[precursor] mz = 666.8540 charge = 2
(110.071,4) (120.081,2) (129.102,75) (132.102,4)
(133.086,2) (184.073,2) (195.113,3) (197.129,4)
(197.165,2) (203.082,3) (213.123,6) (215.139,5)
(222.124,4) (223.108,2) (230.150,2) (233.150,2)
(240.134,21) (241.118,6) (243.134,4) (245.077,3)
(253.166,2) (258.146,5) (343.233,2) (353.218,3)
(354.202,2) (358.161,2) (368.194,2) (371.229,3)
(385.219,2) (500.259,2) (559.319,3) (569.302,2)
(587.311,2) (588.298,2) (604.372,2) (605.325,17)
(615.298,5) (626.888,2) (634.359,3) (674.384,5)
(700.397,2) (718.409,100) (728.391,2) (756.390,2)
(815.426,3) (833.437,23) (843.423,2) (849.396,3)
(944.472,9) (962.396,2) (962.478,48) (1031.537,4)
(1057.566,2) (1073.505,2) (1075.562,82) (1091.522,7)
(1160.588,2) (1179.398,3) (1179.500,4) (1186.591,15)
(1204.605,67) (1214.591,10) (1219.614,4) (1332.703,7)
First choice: KELSEDEIRTL
Estimated confidence: 0.95
Other candidates: KELESDEIRTL (prob. 0.05)
Modifications: none; Calculated mass: 1331.6933 Da; Precursor error: +0.1 ppm; Bond coverage: 6 of 10; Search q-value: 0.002; Protein: 52 kDa repressor of the inhibitor of the protein kinase (THAP12, O43422); Residues: 104-114; Taxon: Homo sapiens; Observed mass: 1331.693 Da; Stretches of unproven order: S4-E5, D6-R9
Peak assignments under the best match:
132.102 y1
215.139 y2-H2O
230.150 a2
233.150 y2
240.134 b2-H2O
241.118 b2-NH3
243.134 internal EL
245.077 internal ED
258.146 b2
343.233 a3
353.218 b3-H2O
354.202 b3-NH3
358.161 internal DEI
371.229 b3
587.311 b5
728.391 y6-H2O
962.478 y8
1075.562 y9
1186.591 y10-H2O
1204.605 y10
1332.703 parent

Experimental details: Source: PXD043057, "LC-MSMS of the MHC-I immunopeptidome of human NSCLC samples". Derived from Homo sapiens. Sample conditions: material: lung tumor tissue; clinical group: non-small cell lung carcinoma; extract: MHC class I immunoprecipitation (W6/32), eluted peptides. Protease digestion: not performed. Instrument = orbitrap.